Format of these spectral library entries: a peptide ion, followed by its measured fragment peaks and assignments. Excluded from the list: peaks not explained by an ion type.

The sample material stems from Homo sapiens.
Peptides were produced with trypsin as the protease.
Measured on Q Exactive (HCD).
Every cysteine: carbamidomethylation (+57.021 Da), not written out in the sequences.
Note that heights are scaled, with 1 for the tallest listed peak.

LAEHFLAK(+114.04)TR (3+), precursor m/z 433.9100
110.072 -> 0.14 (immonium H) | 120.081 -> 1.00 (immonium F)
157.134 -> 0.05 (a2) | 175.119 -> 0.03 (y1)
185.129 -> 0.04 (b2) | 338.146 -> 0.05 (internal AEH)
493.782 -> 0.03 (y7(2+)) | 589.345 -> 0.05 (y4)
702.427 -> 0.07 (y5) | 849.496 -> 0.06 (y6)
Probability: 0.99

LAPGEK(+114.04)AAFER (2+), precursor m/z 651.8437
120.081 -> 0.02 (immonium F) | 127.087 -> 0.01 (internal PG-CO)
155.082 -> 0.05 (internal PG) | 157.134 -> 0.09 (a2)
175.119 -> 0.11 (y1) | 185.129 -> 0.04 (b2)
284.124 -> 0.04 (internal PGE) | 304.162 -> 0.02 (y2)
451.231 -> 0.03 (y3) | 473.742 -> 0.01 (y7-H2O(2+))
511.258 -> 0.03 (y8(2+)) | 522.268 -> 0.04 (y4)
526.264 -> 0.04 (internal PGEK(+114.04)) | 550.778 -> 0.04 (y9-H2O(2+))
559.785 -> 1.00 (y9(2+)) | 593.306 -> 0.09 (y5)
595.301 -> 0.01 (y10(2+)) | 597.300 -> 0.02 (internal PGEK(+114.04)A)
668.340 -> 0.02 (internal PGEK(+114.04)AA) | 835.442 -> 0.05 (y6)
964.487 -> 0.03 (y7) | 1021.511 -> 0.09 (y8)
1118.562 -> 0.07 (y9)
Probability: 0.99